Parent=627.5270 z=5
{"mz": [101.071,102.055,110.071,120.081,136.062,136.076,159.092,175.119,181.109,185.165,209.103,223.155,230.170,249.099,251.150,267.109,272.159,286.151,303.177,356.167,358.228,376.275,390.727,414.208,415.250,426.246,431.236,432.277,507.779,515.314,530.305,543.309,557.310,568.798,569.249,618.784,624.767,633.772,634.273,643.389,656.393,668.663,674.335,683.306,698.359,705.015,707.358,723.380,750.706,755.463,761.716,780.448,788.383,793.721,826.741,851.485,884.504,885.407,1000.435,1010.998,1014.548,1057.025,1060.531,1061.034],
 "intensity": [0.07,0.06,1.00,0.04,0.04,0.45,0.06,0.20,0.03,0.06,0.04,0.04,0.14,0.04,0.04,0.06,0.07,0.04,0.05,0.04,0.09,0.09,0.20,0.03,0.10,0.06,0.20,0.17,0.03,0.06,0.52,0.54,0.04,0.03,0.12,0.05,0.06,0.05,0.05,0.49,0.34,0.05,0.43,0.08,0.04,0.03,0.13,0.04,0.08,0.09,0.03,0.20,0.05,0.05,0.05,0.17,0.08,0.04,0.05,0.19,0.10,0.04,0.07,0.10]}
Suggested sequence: [TMT6plex]-QGQLVEHDQLRDEQDVYAHLVQQR
Reliability: 99%
Next best: none in contention
PTMs: a TMT 6/10/11-plex tag on the N-terminus
Formula: C131[13C]4H214N41[15N]O44
Theoretical neutral mass: 3132.5904 Da
Error: +2.6 ppm
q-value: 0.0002
Order taken from the database: Q9-D15
Annotated peaks: 101.071: Q immonium, 102.055: E immonium, 110.071: H immonium, 136.076: Y immonium, 175.119: y1, 181.109: int(AH-CO), 209.103: int(AH), 223.155: int(HL-CO), 230.170: intact tag, 249.099: int(EH-H2O), 251.150: int(HL), 267.109: int(EH), 286.151: y2-NH3, 303.177: y2, 358.228: b1, 390.727: y6++, 414.208: y3-NH3, 415.250: b2, 426.246: y7++, 431.236: y3, 507.779: y8++, 515.314: a3, 530.305: y4, 543.309: b3, 557.310: y9++, 568.798: b8++, 643.389: y5, 656.393: b4, 674.335: b15+++, 705.015: y17+++, 707.358: b16+++, 750.706: y18+++, 755.463: b5, 761.716: b17+++, 780.448: y6, 793.721: y19+++, 826.741: y20+++, 851.485: y7, 884.504: b6, 1010.998: b15++, 1014.548: y8, 1057.025: y17++, 1060.531: b16++, 1061.034: b16++ iso1

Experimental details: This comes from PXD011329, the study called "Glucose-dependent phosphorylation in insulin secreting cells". This one is from Rattus norvegicus. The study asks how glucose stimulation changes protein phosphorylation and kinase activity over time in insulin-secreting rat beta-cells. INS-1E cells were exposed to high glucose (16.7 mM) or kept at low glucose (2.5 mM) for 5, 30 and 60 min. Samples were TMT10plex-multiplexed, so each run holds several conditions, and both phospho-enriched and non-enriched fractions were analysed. Sample details: strain: INS-1E; material: cell lysate; medium: Krebs-Ringer bicarbonate HEPES buffer; extract: TiO2 phosphopeptide-enriched; multiplexed conditions: high glucose 16.7 mM and low glucose 2.5 mM at 5, 30 and 60 min. Cleaved with trypsin. For these measurements the instrument was LTQ Orbitrap Elite.